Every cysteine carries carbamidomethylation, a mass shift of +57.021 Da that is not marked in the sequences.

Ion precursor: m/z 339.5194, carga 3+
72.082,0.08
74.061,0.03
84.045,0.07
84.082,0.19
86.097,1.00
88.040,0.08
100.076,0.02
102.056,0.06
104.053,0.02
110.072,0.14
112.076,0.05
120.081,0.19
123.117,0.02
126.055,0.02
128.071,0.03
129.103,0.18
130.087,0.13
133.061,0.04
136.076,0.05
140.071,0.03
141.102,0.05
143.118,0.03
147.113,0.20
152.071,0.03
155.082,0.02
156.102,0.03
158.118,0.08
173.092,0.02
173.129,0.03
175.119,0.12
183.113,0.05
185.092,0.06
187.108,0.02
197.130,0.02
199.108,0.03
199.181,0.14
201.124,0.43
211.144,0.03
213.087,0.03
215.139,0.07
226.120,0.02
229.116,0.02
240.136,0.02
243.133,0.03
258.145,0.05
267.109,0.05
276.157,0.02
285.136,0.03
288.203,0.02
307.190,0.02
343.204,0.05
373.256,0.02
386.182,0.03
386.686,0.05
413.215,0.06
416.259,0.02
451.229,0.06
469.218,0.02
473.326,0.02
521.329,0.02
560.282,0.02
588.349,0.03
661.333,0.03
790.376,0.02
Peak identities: y1++ = 74.061 | immonium E-H2O = 84.045 | immonium K-NH3 = 84.082 | immonium L/I = 86.097 | immonium E = 102.056 | immonium H = 110.072 | immonium F = 120.081 | y1-H2O = 129.103 | y1-NH3 = 130.087 | y1 = 147.113 | a2 = 199.181 | int IE-CO = 215.139 | int IE = 243.133 | y2-H2O = 258.145 | int HE = 267.109 | y2 = 276.157 | int FH = 285.136 | int TFH = 386.182 | y6-H2O++ = 386.686 | y3 = 413.215 | y4 = 560.282 | y5 = 661.333 | y6 = 790.376
Candidate sequences:
1) LIETFHEK (99%)
PTMs: none; Formula: C47H73N11O14; Monoisotopic mass: 1015.5338 Da; Precursor error: +2.5 ppm; Share of listed intensity explained: 60%; Cleavages seen: 6 of 7; From protein: Abnormal embryogenesis protein 30 (emb-30, P34441); Stretches of unproven order: none

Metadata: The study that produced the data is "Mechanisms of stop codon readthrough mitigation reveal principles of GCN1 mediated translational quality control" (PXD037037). Species in the dataset: Caenorhabditis elegans and Homo sapiens. Protease: trypsin. Instrument: Q Exactive HF (fragmentation by HCD).